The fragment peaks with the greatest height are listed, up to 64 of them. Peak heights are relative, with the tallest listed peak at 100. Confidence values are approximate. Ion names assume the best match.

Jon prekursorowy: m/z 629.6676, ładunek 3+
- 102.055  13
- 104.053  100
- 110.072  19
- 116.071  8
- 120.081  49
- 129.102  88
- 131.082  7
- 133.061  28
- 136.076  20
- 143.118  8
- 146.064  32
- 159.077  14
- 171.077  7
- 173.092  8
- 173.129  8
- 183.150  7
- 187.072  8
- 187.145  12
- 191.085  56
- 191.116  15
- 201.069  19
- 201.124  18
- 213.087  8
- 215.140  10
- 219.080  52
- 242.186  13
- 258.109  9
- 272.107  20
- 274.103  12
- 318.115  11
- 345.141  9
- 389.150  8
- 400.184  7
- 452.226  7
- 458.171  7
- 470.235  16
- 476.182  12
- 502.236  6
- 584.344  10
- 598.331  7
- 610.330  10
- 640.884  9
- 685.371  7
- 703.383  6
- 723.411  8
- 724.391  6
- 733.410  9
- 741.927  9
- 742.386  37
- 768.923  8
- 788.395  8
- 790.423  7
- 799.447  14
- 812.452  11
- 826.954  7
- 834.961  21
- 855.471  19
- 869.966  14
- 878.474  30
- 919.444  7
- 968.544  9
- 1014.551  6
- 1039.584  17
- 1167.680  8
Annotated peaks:
104.053,immonium M
191.085,a2
219.080,b2
742.386,y7
878.474,y17++
133.061,y1
834.961,y16++
272.107,b3-H2O
110.072,immonium H
201.069,b2-H2O
855.471,y8
201.124,internal-TV
1039.584,y10
470.235,y4
799.447,y15++
869.966,y17-NH3++
159.077,internal-SA
242.186,internal-LK
274.103,internal-SAD
476.182,b5
318.115,internal-DAM
584.344,y11++
968.544,y9
258.109,internal-ADA
733.410,y14-NH3++
640.884,y12++
345.141,internal-SADA
741.927,y14++
173.129,internal-TV-CO
389.150,internal-ADAM
1167.680,y11
187.072,internal-AD
131.082,internal-SA-CO
458.171,b5-H2O
598.331,y5
790.423,y15-H2O++
452.226,y4-H2O
919.444,b9
685.371,y6
What it could be:
#1 MSADAMLKALLGSKHTVN (confident)
Mods: none | Elemental formula: C80H139N23O25S2 | Calculated monoisotopic mass: 1885.9754 Da | Error: +3.0 ppm | Explained intensity: 65% | Bond coverage: 15 of 17 | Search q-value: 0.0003 | Protein match: Troponin I (B9VJM2) | Neutral mass: 1885.981 Da | Order not fixed by the main ion series: H15-V17

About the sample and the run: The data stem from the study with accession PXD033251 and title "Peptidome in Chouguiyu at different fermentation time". The analysed material came from Siniperca chuatsi. Recorded for this sample: material: fermented fish (Chouguiyu); treatment: spontaneous fermentation; time: 8 days fermentation; extract: peptide extract (0.01 M HCl, ethanol deproteinised). Sample preparation did not include digestion with a protease. Acquisition details: instrument Q Exactive HF, fragmentation HCD.